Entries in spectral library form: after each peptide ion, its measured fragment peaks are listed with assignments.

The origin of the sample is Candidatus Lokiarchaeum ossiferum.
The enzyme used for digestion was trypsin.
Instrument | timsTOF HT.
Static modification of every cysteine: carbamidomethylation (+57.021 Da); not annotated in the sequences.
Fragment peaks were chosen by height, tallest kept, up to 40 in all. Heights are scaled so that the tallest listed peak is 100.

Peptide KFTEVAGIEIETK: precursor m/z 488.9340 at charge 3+
```
243.124:10
243.130:14
245.651:12 y4^2+
248.178:8 a2
276.170:11 b2
372.166:8
377.199:12
377.206:14 y3
407.203:8
433.239:8
440.256:9
470.731:9
473.225:18 int EIET
481.777:8
506.261:46 b4
547.223:8
577.326:8
578.290:7
587.314:9 b5-H2O
588.380:10
601.317:36 y5-H2O
605.317:12
605.329:70 b5
619.306:7
619.326:100 y5
620.339:8
648.375:9 a6
676.360:15
676.373:9 b6
716.375:9 b7-NH3
732.410:7 y6
733.391:61 b7
735.384:19
789.436:85 y7
846.465:8 b8
847.483:9
860.447:9
860.467:11 y8
860.479:8
861.472:23
```
Estimated probability: 99%

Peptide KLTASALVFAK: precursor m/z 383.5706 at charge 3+
```
213.156:10
214.177:10
262.137:12
326.206:8 b3-NH3
331.167:8
350.136:11
355.199:16
365.217:86 y3
377.214:9
378.202:10
379.231:12
412.254:14
414.267:23 b4
414.276:8
420.255:7
425.258:7
426.234:26
431.262:16 int ALVF
464.288:89 y4
471.303:8
483.294:20 b5-H2O
485.348:9
494.308:12
501.305:29 b5
502.299:25 y10-NH3^2+
503.820:7
526.333:8
528.320:8
544.343:25 a6
554.313:8
554.329:45 b6-H2O
556.269:10
572.340:100 b6
574.343:7
577.369:65 y5
578.380:10
648.407:14 y6
657.428:20 a7
685.417:24 b7
685.436:23
```
Estimated probability: 99%